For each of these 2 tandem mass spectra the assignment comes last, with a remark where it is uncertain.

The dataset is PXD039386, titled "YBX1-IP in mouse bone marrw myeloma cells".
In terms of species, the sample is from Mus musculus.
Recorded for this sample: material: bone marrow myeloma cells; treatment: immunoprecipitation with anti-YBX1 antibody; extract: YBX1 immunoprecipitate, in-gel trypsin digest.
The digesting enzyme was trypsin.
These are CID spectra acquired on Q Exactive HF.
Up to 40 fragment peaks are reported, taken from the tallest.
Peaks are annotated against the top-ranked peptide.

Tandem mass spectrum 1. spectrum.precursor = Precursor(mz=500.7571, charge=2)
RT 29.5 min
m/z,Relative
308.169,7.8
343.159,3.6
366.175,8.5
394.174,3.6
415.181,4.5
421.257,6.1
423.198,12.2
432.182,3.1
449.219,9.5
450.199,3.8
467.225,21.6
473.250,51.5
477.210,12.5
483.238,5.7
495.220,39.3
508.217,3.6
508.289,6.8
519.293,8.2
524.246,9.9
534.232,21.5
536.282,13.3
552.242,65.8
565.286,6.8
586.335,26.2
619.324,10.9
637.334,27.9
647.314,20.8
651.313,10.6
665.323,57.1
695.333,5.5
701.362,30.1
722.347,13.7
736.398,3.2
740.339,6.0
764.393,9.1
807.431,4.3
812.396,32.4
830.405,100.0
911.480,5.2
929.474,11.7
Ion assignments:
- 473.250: y4+
- 586.335: y5+ +I
- 701.362: y6+ +D
- 830.405: y7+ +E
- 929.474: y8+ +V
- 415.181: b4+
- 665.323: b6+ +IH
- 722.347: b7+ +G
- 812.396: y7-H2O+
- 647.314: b6-H2O+
- 637.334: a6+
- 308.169: int. IHG
- 366.175: int. DIH
- 421.257: int. IHGL
- 423.198: int. DIHG
- 495.220: int. EDIH
Call: AVEDIHGLF 0.99
Molecular formula: C46H69N11O14 | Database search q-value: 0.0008 | Organism: Mus musculus | Cleavage: one end was not made by the enzyme

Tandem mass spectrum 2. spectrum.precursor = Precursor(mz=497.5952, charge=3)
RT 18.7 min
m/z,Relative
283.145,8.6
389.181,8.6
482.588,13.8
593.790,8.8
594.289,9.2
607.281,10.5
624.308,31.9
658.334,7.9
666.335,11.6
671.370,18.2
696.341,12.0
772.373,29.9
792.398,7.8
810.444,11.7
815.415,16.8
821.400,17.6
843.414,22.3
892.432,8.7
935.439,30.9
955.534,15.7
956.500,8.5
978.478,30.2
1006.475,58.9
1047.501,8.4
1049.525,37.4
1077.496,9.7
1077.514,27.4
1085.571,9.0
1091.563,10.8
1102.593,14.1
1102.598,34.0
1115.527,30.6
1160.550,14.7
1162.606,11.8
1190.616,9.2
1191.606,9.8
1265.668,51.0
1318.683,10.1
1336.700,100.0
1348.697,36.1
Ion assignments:
- 671.370: y6+
- 955.534: y8+ +QR
- 1102.598: y9+ +F
- 1265.668: y10+ +Y
- 1336.700: y11+ +A
- 389.181: b3+ +(+57.02)-PAY
- 1160.550: b9+
- 810.444: y7-NH3+
- 1085.571: y9-NH3+
- 1318.683: y11-H2O+
- 607.281: b10-H2O++
Call: (+57.02)-PAYFQRPENALK 0.75